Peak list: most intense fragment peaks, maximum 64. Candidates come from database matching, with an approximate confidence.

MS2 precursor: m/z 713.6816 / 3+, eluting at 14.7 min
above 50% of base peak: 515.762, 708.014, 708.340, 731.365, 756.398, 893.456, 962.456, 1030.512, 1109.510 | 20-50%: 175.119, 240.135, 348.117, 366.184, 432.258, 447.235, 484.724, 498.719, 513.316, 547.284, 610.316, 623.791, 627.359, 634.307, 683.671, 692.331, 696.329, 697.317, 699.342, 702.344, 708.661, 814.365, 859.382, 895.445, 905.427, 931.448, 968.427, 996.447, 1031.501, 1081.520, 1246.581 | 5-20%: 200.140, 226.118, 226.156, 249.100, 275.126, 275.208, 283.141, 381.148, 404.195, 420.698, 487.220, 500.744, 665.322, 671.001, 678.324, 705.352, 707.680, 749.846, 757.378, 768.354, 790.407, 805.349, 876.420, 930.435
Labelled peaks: 175.119: y(1), 513.316: y(5), 627.359: y(6), 756.398: y(7), 893.456: y(8), 447.235: y(8) 2+, 1030.512: y(9), 515.762: y(9) 2+, 699.342: b(6), 859.382: b(7), 996.447: b(8), 498.719: b(8) 2+, 1109.510: b(9), 1246.581: b(10), 623.791: b(10) 2+, 692.331: b(11) 2+, 876.420: y(8)-NH3, 805.349: b(13)-NH3 2+, 1081.520: a(9), 707.680: p-H2O 3+, 708.014: p-NH3 3+, 275.126: internal-HH, 283.141: internal-NPA
Proposed sequence: ERDVAQC(cam)HLHHENPALGR - 0.99
Modified residues: carbamidomethylation on C7
Elemental formula: C88H139N33O28S
Theoretical neutral mass: 2138.0188 Da
Precursor mass error: +1.9 ppm
Matched intensity: 48%
Bond coverage: 9 of 17
From protein: IQ motif and SEC7 domain-containing protein 2 (Iqsec2, Q5DU25)
Species: Mus musculus
Neutral mass: 2138.023 Da
Residues whose order the peaks leave open: E1-Q6, P14-G17

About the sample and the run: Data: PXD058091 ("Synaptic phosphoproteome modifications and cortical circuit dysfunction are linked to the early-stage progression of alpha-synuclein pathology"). Sampled organism(s): Mus musculus. Experimental condition: strain: C57; material: sensorimotor cortex homogenate; treatment: alpha-synuclein preformed fibrils; time: 3 months post-injection; extract: phosphopeptide enrichment (PolyMAC). Peptides were generated by digestion with trypsin. Measured on Orbitrap Fusion Lumos (HCD).